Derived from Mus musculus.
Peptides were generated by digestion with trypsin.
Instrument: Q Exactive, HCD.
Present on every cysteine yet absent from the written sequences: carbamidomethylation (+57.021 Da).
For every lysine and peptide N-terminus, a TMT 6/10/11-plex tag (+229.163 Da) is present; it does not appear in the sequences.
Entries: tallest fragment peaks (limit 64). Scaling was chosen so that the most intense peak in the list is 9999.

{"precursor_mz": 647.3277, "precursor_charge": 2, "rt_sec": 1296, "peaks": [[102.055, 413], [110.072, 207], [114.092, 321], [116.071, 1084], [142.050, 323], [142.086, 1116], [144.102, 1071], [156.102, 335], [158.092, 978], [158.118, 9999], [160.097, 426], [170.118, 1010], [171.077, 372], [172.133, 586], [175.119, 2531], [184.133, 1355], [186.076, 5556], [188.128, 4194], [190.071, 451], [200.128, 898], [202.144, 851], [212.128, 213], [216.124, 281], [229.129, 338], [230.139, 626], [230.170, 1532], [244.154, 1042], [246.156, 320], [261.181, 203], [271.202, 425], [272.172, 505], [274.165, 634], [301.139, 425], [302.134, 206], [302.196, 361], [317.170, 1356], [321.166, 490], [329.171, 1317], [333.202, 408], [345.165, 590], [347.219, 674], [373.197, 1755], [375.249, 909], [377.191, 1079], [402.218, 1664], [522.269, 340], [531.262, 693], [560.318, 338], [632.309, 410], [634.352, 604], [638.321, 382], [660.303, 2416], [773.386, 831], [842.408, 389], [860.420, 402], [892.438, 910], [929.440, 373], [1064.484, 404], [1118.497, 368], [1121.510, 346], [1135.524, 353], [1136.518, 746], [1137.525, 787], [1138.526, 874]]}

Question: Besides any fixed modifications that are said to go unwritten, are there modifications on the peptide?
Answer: Yes, the peptide carries deamidation on Q3.

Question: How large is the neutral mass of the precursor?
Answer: With 1.00728 as the proton mass, (m/z − 1.00728) × 2 = 1292.641 Da.

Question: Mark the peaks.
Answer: [(175.119, "y1"), (246.156, "y2"), (634.352, "y6"), (892.438, "y8"), (402.218, "b2"), (531.262, "b3"), (660.303, "b4"), (773.386, "b5"), (860.420, "b6"), (158.092, "y1-NH3"), (229.129, "y2-NH3"), (373.197, "y7-H2O 2+"), (842.408, "b6-H2O"), (929.440, "b7-H2O"), (632.309, "a4"), (638.321, "parent-H2O 2+"), (102.055, "Imm-E"), (230.170, "whole tag")]

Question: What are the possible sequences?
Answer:
1) GDQ[Deamidated]ELSSTAR: very strong

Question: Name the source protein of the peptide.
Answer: Titin (Ttn, A2ASS6), residues 24369 to 24378.